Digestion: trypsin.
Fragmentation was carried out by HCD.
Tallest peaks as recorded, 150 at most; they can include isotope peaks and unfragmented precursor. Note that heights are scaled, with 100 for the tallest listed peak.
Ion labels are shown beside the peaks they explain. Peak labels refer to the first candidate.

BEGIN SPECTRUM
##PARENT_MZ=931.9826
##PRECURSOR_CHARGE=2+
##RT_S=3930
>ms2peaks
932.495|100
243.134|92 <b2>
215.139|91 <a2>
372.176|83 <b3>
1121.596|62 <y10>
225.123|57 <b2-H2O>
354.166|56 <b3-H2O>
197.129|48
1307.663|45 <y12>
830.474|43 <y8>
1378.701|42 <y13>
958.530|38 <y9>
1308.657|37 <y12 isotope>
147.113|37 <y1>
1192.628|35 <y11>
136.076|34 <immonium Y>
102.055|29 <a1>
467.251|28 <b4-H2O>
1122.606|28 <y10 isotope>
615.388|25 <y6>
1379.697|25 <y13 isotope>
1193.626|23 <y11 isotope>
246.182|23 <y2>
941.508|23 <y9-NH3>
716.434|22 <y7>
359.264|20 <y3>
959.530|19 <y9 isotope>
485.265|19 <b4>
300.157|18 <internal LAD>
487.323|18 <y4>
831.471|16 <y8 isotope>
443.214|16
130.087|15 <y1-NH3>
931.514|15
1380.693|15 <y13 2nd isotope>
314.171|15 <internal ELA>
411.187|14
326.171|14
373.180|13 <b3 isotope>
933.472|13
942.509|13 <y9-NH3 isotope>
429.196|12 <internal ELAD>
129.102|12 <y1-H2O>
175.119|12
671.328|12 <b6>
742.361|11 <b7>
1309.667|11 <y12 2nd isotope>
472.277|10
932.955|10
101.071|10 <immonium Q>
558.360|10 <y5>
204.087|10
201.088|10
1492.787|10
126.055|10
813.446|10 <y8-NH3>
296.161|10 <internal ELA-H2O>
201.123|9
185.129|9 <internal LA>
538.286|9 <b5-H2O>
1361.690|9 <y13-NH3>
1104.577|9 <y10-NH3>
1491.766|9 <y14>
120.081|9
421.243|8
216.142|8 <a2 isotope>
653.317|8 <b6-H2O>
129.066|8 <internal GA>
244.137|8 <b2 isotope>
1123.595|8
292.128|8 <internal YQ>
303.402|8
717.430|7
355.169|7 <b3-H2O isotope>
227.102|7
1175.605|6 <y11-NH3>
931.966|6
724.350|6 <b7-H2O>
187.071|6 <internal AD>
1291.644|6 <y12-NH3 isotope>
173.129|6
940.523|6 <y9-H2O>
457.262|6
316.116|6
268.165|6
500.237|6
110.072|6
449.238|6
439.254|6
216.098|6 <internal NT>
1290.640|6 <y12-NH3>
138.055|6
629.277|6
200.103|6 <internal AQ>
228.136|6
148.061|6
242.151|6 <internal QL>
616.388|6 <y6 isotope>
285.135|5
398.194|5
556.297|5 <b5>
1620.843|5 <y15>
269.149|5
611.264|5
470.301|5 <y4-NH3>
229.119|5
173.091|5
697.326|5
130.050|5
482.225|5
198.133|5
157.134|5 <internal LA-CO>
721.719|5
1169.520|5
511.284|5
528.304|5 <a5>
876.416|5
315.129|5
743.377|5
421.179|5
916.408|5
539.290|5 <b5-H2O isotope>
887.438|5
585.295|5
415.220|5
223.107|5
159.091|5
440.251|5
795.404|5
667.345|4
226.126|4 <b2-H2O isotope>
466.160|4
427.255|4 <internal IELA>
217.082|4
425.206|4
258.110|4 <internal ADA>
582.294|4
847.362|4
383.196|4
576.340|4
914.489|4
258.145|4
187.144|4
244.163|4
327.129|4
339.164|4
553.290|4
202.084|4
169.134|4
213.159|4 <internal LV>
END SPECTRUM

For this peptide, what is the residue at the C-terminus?
Residue: lysine (K).

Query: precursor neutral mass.
It comes to 1861.951 Da, via (m/z − 1.00728) × 2.

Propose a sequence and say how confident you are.
EIELADAYQNTGAQLVK (high, 99%)